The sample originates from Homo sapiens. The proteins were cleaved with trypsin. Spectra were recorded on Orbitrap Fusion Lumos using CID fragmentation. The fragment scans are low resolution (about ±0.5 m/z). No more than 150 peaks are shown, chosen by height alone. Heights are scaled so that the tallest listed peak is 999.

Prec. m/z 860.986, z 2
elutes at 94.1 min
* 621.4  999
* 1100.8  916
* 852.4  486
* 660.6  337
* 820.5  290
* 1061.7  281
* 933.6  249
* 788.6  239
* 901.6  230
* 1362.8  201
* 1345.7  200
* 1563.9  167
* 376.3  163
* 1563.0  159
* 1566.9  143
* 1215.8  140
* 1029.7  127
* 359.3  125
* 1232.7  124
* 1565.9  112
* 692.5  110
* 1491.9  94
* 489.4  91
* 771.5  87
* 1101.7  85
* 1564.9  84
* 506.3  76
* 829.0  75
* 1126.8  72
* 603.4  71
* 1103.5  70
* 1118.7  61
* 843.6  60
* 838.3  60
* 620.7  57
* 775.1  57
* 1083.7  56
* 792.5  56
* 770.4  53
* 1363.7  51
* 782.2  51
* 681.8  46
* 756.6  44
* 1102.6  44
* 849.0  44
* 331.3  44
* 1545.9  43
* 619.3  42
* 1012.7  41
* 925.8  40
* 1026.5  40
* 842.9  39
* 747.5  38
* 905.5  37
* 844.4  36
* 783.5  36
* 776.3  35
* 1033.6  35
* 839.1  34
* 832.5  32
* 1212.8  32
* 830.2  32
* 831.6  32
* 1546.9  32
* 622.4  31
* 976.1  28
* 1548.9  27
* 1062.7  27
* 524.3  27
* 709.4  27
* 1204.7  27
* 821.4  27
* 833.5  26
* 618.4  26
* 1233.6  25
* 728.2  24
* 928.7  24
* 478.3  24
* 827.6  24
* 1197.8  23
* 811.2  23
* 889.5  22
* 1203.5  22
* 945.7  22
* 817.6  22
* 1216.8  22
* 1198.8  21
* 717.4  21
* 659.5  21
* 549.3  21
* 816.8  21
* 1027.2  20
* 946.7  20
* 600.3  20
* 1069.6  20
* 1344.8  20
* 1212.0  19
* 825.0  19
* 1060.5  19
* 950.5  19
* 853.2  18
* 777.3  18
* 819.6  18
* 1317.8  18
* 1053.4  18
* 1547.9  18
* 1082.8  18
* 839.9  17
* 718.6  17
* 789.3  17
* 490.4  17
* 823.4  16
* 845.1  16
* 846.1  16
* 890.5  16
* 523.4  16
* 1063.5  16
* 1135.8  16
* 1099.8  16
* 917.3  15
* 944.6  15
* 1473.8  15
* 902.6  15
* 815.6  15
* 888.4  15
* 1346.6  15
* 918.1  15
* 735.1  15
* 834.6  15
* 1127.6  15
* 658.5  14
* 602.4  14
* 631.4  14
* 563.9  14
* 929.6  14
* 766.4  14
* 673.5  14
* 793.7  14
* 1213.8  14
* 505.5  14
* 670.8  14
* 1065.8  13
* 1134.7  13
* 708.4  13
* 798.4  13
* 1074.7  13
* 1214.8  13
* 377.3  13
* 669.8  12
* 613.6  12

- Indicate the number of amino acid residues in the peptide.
  It has 11 residues.

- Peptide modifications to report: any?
  Yes, the peptide carries a TMT 6/10/11-plex tag on the N-terminus and a TMT 6/10/11-plex tag on K11.

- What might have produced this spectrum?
  (tmt)-EFDAQLQGNLK(tmt) (0.99)

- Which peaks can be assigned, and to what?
  a1 = 331.3, b1 = 359.3, y1 = 376.3, y1 isotope = 377.3, a2 = 478.3, y2 = 489.4, y2 isotope = 490.4, b2 = 506.3, b3 = 621.4, b3 isotope = 622.4, y4 = 660.6, b4 = 692.5, y5-17 = 771.5, y5 = 788.6, a5 = 792.5, b5 = 820.5, b5 isotope = 821.4, precursor-18^2 = 852.4, y6 = 901.6, y6 isotope = 902.6, b6 = 933.6, y7-17 = 1012.7, y7 = 1029.7, a7 = 1033.6, b7 = 1061.7, b7 isotope = 1062.7, y8-17 = 1083.7, y8 = 1100.8, b8 = 1118.7, y9-18 = 1197.8, a9 = 1204.7, y9 = 1215.8, y9 isotope = 1216.8, b9 = 1232.7, b9 isotope = 1233.6, b10 = 1345.7, b10 isotope = 1346.6, y10 = 1362.8, y10 isotope = 1363.7

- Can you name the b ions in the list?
  b1, b2, b3, b4, b5, b6, b7, b8, b9 and b10.

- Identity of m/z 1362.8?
  The ion y10 gives the peak at m/z 1362.8; it corresponds to the last 10 residues (FDAQLQGNLK), charge 1+.